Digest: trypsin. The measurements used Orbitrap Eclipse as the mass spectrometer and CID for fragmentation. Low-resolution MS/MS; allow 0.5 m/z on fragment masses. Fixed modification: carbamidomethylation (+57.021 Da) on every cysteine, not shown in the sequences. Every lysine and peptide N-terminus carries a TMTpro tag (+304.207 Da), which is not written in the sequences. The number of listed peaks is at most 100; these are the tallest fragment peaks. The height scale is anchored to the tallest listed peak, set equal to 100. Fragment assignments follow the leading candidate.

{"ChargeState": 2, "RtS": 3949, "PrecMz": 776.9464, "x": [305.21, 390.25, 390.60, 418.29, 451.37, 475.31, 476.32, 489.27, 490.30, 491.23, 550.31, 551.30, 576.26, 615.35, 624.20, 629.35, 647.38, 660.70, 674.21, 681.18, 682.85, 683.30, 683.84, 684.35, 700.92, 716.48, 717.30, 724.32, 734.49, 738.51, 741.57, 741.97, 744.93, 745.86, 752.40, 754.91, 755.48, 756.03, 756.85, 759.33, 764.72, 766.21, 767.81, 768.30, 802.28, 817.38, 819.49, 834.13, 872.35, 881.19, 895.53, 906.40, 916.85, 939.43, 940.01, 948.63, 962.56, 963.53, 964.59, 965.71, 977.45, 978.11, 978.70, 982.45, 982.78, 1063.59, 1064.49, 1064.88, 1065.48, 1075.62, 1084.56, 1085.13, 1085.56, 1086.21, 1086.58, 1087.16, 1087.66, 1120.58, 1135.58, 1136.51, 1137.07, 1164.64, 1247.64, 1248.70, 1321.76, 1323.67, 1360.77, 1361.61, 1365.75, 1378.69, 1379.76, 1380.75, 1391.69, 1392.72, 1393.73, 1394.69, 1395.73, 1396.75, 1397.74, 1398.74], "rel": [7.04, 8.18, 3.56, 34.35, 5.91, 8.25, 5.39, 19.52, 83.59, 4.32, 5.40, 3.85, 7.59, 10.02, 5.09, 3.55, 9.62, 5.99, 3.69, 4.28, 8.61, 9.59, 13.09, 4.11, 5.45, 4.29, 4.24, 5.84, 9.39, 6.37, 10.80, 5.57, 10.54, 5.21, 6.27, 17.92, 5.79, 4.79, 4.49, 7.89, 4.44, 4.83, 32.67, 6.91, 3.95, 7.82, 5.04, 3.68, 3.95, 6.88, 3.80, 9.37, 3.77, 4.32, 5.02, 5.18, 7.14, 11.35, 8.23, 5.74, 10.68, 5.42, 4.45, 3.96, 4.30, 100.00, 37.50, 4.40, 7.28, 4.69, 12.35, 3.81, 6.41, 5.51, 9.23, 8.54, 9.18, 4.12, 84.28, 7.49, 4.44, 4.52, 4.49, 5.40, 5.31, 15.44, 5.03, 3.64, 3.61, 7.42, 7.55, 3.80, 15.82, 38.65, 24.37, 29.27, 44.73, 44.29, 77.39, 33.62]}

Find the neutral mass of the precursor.
Mass (neutral) 1551.878 Da, computed as (m/z − 1.00728) × 2.

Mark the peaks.
ion	m/z
y4	490.30
y7	819.49
y8	906.40
y9	977.45
y11	1135.58
b1	418.29
b2	489.27
b3	576.26
b4	647.38
b5	734.49
b7	948.63
b8	1063.59
b9	1164.64
b11	1378.69
b4-H2O	629.35
b5-H2O	716.48
b6-H2O	817.38
b10-H2O	1247.64
b11-H2O	1360.77
a1	390.25
parent-H2O(2+)	767.81
y4 M+1	491.23
y11 M+1	1136.51
b11-H2O M+1	1361.61
b11 M+1	1379.76

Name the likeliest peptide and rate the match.
LASASTLDTTIR
Chance of being right: 99%

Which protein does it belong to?
Large ribosomal subunit protein uL18 (rplR, A0A291QDP9), residues 60 to 71.

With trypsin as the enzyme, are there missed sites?
The peptide contains none.

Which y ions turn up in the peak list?
y4, y7, y8, y9 and y11.

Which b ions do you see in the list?
b1, b2, b3, b4, b5, b7, b8, b9 and b11.